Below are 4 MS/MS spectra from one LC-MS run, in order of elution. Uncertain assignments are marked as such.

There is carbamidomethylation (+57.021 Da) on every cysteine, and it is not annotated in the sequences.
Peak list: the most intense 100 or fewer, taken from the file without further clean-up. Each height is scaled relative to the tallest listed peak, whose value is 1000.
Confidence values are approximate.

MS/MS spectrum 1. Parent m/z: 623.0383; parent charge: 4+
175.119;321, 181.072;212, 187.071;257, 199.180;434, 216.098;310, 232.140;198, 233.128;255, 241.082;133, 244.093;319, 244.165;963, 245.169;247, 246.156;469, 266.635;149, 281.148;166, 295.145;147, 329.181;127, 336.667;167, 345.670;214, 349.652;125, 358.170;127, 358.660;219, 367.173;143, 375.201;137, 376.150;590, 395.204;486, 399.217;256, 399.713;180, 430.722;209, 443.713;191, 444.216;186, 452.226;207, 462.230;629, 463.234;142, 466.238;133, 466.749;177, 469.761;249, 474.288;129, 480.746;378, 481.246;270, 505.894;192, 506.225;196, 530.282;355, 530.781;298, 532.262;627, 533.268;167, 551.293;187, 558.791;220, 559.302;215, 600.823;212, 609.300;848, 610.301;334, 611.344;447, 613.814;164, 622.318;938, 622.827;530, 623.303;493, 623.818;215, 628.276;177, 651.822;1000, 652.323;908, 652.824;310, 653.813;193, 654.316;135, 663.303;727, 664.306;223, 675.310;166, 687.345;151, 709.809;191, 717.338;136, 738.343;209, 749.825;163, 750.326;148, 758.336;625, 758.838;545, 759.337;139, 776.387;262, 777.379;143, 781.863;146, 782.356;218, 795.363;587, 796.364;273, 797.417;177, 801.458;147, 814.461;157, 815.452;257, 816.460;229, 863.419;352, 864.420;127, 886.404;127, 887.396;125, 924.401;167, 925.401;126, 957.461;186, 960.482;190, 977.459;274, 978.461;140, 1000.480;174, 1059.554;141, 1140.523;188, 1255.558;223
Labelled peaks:
ion	m/z
y1 +R	175.119
y2 +G	232.140
y3 +Y	395.204
y4 +H	532.262
y4++	266.635
y5 +M	663.303
y6 +L	776.387
y7 +S	863.419
y8 +N	977.459
y9 +Y	1140.523
y10 +D	1255.558
y10++	628.276
y11++ +Y	709.809
y12++ +P	758.336
y12+++	505.894
b1 +[Carbamyl]-H	181.072
b6++	367.173
b8++ +LG	452.226
b12++	675.310
y12-NH3++	749.825
b6-H2O++	358.170
b6-NH3++	358.660
b8-NH3++	443.713
b9-NH3	957.461
internal-PYD	376.150
b8-NH3++ 13C	444.216
y12+++ 13C	506.225
y4 13C	533.268
y5 13C	664.306
y12-NH3++ 13C	750.326
y12++ 13C	758.838
y12++ 13C2	759.337
y7 13C	864.420
y8 13C	978.461
First choice: [Carbamyl]-HLNSHTLGAPYDYNSLMHYGR
ID confidence: outside chance, 35%

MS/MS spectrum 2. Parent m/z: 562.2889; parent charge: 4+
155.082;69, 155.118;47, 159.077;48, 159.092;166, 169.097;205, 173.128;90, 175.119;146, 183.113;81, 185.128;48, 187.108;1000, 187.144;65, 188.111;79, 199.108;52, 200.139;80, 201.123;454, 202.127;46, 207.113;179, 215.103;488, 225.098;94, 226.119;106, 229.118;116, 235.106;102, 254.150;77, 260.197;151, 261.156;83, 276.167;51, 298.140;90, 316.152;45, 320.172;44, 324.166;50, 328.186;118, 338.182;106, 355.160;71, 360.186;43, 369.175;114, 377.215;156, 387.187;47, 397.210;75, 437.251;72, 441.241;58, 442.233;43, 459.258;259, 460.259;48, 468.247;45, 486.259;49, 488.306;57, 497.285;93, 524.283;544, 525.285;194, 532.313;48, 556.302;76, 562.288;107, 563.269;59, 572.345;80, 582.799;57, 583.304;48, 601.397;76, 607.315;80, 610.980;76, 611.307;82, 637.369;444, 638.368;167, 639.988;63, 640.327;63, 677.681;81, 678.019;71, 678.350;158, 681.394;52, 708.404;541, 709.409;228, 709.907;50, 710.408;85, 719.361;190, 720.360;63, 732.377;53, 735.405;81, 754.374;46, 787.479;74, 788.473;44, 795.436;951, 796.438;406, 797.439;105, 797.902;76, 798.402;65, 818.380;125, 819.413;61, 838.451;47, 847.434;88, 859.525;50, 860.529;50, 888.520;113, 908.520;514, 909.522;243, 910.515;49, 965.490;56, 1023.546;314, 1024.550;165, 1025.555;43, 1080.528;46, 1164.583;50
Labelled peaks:
ion	m/z
y2 +NK	261.156
y4 +PT	459.258
y5 +L	572.345
y6 +Y	735.405
y10	1164.583
y10++	582.799
y12++ +WI	732.377
y13++ +M	797.902
y14++ +V	847.434
y15+++ +H	610.980
y16+++ +S	639.988
y17+++ +L	677.681
b2 +DV	215.103
b3 +L	328.186
y4-H2O	441.241
y4-NH3	442.233
b4-H2O	397.210
a2	187.108
internal-LSH-H2O	320.172
internal-SHV	324.166
internal-LSH	338.182
internal-VLSH	437.251
imm W	159.092
a2 13C	188.111
y4 13C	460.259
y10++ 13C	583.304
y16+++ 13C	640.327
y17+++ 13C	678.019
y17+++ 13C2	678.350
y13++ 13C	798.402
First choice: DVLSHVMWIDADKYLPTNK with an M+1 precursor
ID confidence: secure, 99%
Matched intensity: 28%

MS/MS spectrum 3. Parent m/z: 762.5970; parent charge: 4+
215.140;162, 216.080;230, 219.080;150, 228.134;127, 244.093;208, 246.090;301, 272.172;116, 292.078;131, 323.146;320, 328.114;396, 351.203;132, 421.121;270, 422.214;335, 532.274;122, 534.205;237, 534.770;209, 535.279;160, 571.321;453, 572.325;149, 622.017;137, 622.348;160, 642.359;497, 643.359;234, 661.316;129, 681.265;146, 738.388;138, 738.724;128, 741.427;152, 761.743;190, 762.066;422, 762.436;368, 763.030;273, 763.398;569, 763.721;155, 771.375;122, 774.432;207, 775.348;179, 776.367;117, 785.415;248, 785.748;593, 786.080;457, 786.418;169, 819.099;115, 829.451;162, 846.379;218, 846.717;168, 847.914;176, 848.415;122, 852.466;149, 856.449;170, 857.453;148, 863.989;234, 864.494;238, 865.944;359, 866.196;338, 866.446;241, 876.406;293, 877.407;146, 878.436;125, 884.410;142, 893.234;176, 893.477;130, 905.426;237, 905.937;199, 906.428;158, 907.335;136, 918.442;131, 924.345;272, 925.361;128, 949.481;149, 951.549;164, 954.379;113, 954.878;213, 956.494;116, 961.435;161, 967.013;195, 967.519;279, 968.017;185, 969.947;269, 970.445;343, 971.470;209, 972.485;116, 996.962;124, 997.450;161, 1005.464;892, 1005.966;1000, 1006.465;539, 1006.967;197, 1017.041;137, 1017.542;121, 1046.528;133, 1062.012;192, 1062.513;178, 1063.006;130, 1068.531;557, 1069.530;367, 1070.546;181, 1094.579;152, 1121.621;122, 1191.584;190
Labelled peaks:
ion	m/z
y3 +FGK	351.203
y6 +YEQ	771.375
y7 +F	918.442
y8 +K	1046.528
y13++	847.914
y14++ +D	905.426
y15++ +E	969.947
y16++ +A	1005.464
y17++ +I	1062.012
b2 +CM	292.078
b3 +E	421.121
b4 +L	534.205
y15-NH3++	961.435
b7-NH3	907.335
y13++ 13C	848.415
y15++ 13C	970.445
y16++ 13C	1005.966
y16++ 13C2	1006.465
y16++ 13C3	1006.967
y17++ 13C	1062.513
y17++ 13C2	1063.006
First choice: CMELFNEIAEDQDNYKKFYEQFGK with an M+1 precursor
ID confidence: secure, 99%
Matched intensity: 25%

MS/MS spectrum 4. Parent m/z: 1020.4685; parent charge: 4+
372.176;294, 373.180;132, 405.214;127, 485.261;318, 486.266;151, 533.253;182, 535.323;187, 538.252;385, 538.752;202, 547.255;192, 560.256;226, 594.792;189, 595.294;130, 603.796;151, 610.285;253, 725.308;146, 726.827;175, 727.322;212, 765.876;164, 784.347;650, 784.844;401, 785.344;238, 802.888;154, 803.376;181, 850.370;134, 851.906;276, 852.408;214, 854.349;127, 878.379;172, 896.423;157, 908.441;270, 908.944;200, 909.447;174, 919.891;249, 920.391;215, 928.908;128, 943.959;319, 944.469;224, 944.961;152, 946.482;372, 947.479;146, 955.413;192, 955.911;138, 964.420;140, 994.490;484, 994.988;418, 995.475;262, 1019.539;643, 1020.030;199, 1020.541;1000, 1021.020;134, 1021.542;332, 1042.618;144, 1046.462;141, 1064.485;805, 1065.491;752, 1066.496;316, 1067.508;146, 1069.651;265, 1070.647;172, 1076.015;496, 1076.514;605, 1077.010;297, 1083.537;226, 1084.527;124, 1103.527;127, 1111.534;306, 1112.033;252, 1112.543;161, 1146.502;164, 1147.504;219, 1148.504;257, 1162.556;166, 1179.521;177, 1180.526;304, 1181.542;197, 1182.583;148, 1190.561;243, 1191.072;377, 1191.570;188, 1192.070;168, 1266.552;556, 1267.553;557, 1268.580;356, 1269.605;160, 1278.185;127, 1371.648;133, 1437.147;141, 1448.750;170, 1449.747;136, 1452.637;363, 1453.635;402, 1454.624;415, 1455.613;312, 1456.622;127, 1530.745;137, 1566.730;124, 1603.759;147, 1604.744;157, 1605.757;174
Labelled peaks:
ion	m/z
y8	946.482
y9 +H	1083.537
y13	1530.745
y13++	765.876
y15++ +GD	851.906
y16++ +L	908.441
y17++ +A	943.959
y18++ +T	994.490
y19++ +Y	1076.015
y20++ +A	1111.534
y22++ +GT	1190.561
b5	560.256
b10++	547.255
b11++ +L	603.796
b13 +MD	1452.637
b13++	726.827
b14++ +D	784.347
b16++ +MG	878.379
b17++ +T	928.908
b18++ +A	964.420
b10-H2O++	538.252
b11-H2O++	594.792
b17-H2O++	919.891
b18-H2O++	955.413
b22-H2O++	1179.521
b27-H2O++	1453.635
b10-H2O++ 13C	538.752
b11-H2O++ 13C	595.294
b13++ 13C	727.322
b14++ 13C	784.844
b14++ 13C2	785.344
y15++ 13C	852.408
y16++ 13C	908.944
y16++ 13C2	909.447
b17-H2O++ 13C	920.391
y17++ 13C	944.469
y8 13C	947.479
b18-H2O++ 13C	955.911
y18++ 13C	994.988
y19++ 13C	1076.514
y19++ 13C2	1077.010
y20++ 13C	1112.033
y20++ 13C2	1112.543
y22++ 13C	1191.072
y22++ 13C2	1191.570
y22++ 13C3	1192.070
First choice: HLGDHPYTATLMDDMGTAYTALGDYVNAHGCLQEALR with an M+1 precursor
ID confidence: secure, 99%
Matched intensity: 47%

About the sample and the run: The sample material stems from Nematostella vectensis. The study compares proteomes, especially toxin abundances, across life stages of the sea anemone Nematostella vectensis. Unfertilized eggs (4 replicates) were re-run separately from other stages to avoid carry-over of abundant adult toxins, and one adult female sample was re-run for comparability with the earlier dataset. enzyme=trypsin. Spectra from Q Exactive, fragmentation method HCD.